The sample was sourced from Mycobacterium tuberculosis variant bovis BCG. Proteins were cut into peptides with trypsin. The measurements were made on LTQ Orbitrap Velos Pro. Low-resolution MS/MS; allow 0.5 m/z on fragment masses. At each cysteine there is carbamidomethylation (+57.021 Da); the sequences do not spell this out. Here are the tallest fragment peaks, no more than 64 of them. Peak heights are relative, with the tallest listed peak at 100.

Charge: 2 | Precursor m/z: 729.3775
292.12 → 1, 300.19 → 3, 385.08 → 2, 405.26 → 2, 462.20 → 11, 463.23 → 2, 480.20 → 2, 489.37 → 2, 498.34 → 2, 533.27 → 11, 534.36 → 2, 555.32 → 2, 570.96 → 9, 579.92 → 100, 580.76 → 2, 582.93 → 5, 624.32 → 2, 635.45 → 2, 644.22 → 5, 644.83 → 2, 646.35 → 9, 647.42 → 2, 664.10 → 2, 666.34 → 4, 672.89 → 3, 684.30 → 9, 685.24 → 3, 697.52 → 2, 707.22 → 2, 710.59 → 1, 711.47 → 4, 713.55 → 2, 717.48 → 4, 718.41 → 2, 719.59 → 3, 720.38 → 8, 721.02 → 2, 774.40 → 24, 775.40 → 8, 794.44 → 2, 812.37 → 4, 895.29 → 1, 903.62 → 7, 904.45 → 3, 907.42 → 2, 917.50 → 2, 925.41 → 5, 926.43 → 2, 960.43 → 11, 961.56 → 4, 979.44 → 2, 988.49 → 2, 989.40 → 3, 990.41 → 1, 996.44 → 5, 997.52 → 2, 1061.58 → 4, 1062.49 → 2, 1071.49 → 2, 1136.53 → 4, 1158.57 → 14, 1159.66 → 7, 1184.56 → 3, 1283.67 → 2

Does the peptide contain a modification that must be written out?
No, nothing to report.

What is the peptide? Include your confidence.
LGEPTGEGALAGMVR - 0.99

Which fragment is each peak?
y12++ 579.92; y8 774.40; y12 1158.57; y4 462.20; y5 533.27; y10 960.43; y12-H2O++ 570.96; y6 646.35; b7 684.30; y8 iso1 775.40; prec-H2O++ 720.38; y12 iso1 1159.66; b11 996.44; b10 925.41; y13++ 644.22; y10 iso1 961.56; y11 1061.58; y7 717.48; b9 812.37; b7-H2O 666.34; y14++ 672.89; b7 iso1 685.24; b3 300.19; b13 1184.56; y6 iso1 647.42; y5 iso1 534.36; b14 1283.67; b11 iso1 997.52; b5 498.34; y4 iso1 463.23; b6 555.32; y3 405.26; b10 iso1 926.43; y7 iso1 718.41; b10-H2O 907.42; y11 iso1 1062.49